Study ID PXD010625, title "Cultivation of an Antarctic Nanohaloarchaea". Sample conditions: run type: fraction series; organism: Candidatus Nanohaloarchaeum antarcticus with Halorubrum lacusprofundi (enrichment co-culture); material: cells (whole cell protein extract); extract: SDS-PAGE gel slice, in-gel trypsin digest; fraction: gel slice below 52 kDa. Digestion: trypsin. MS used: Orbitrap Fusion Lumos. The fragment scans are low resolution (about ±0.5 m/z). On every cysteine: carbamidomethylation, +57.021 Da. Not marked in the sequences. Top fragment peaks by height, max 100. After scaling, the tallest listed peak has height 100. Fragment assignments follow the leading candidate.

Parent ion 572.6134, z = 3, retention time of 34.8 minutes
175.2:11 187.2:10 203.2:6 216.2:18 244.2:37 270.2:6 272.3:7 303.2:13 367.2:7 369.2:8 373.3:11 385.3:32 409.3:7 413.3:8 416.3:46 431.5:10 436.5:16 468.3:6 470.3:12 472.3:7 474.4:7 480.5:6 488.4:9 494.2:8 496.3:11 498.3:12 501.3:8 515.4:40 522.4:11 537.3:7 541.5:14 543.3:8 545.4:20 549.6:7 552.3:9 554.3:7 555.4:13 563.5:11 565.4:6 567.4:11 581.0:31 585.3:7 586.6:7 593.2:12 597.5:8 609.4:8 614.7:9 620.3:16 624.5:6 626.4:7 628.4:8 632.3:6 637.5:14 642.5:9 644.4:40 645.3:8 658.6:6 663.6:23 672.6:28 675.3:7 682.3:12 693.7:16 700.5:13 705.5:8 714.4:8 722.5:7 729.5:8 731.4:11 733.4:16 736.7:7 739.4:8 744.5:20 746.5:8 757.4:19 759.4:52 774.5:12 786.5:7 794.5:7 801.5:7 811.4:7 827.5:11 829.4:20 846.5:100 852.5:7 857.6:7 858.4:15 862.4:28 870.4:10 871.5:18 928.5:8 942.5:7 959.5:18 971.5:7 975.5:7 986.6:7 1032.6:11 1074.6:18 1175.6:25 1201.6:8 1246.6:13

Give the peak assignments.
175.2 [y1] | 303.2 [y2] | 416.3 [y3] | 515.4 [y4] | 644.4 [y5] | 759.4 [y6] | 846.5 [y7] | 959.5 [y8] | 480.5 [y8(2+)] | 1074.6 [y9] | 1175.6 [y10] | 1246.6 [y11] | 672.6 [y12(2+)] | 244.2 [b2] | 373.3 [b3] | 757.4 [b7] | 870.4 [b8] | 1201.6 [b11] | 498.3 [y4-NH3] | 626.4 [y5-H2O] | 852.5 [b8-H2O] | 216.2 [a2] | 470.3 [b4 or b9-H2O(2+)] | 645.3 [y5 isotope]

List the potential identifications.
{"GWEPATDISDEVLQR": "high"}

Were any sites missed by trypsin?
Zero.

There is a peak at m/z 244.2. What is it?
Ion: b2. m/z: 244.2. Corresponds to the first 2 residues (GW), charge 1+.

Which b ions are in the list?
b2, b3, b7, b8 and b11.

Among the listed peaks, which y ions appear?
y1, y2, y3, y4, y5, y6, y7, y8, y9, y10, y11 and y12.